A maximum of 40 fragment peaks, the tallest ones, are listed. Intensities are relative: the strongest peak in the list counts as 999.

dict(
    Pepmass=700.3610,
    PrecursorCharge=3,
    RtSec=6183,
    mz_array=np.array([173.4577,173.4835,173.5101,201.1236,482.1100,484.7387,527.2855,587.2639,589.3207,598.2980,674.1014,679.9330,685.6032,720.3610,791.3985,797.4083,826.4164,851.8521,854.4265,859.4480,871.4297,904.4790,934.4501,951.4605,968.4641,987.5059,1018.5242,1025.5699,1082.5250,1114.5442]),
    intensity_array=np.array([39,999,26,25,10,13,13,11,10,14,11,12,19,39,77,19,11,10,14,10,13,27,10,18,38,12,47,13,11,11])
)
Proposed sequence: LN(deam)KDDPIGNINLAMEIAEK
Reliability: 95%
Modified residues: deamidation on N2; Theoretical neutral mass: 2098.0616 Da; Bond coverage: 9 of 18; Protein match: Actinin alpha 2 (ACTN2, A0A8D1QD64); Organism: Sus scrofa; Neutral mass: 2098.061 Da; Order not shown by the fragments: L1-D5, P6-I7, E15-K19
Peak annotations:
* 589.3207 = y5
* 720.3610 = y6
* 791.3985 = y7
* 904.4790 = y8
* 1018.5242 = y9
* 587.2639 = b5
* 797.4083 = b7
* 854.4265 = b8
* 968.4641 = b9
* 484.7387 = b9 2+
* 598.2980 = b11 2+
* 201.1236 = a2

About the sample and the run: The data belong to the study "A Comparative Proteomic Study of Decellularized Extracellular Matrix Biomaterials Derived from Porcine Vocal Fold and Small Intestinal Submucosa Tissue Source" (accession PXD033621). Taxon: Sus scrofa. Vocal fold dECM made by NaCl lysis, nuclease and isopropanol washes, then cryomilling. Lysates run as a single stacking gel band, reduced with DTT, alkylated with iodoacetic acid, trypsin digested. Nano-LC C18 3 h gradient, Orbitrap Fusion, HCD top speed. Sample details: material: vocal fold; treatment: native (not decellularized). The digesting enzyme was trypsin. Measured on Orbitrap Fusion.